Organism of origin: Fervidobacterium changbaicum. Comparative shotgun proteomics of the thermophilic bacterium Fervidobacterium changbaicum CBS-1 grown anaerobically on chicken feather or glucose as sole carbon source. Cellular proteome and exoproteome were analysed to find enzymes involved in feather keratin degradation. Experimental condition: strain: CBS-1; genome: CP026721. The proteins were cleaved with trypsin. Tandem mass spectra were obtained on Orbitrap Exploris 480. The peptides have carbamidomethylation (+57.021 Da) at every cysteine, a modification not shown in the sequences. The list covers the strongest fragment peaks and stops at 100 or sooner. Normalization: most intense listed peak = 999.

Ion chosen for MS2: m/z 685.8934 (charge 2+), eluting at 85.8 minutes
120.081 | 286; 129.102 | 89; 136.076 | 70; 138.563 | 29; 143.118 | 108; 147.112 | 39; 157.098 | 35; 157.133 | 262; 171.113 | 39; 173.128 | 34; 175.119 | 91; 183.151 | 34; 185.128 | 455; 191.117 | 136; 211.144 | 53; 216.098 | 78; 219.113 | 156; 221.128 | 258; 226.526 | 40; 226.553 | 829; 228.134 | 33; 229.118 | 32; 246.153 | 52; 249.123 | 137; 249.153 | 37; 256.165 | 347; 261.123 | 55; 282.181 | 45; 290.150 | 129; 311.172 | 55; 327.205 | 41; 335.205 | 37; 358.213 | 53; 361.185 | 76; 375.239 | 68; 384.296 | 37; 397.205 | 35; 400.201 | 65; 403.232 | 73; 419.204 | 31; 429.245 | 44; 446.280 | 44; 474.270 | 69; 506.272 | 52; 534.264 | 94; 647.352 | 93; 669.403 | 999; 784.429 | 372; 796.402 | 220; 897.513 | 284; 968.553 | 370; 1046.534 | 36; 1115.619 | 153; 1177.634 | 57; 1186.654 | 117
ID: ALAFAIDPNVIAR - 0.99
Chemical formula: C63H103N17O17
Precursor mass error: +0.3 ppm
Taxon: Fervidobacterium changbaicum
Precursor neutral mass: 1369.772 Da
Order not fixed by the main ion series: A1-L2, P8-I11
Ions assigned:
175.119 y1
246.153 y2
669.403 y6
335.205 y6++
784.429 y7
897.513 y8
968.553 y9
1115.619 y10
1186.654 y11
185.128 b2
256.165 b3
403.232 b4
474.270 b5
157.133 a2
375.239 a4
191.117 internal AF-CO
219.113 internal AF
229.118 internal ID
290.150 internal AFA
311.172 internal PNV
327.205 internal NVI
397.205 internal AIDP
120.081 imm(F)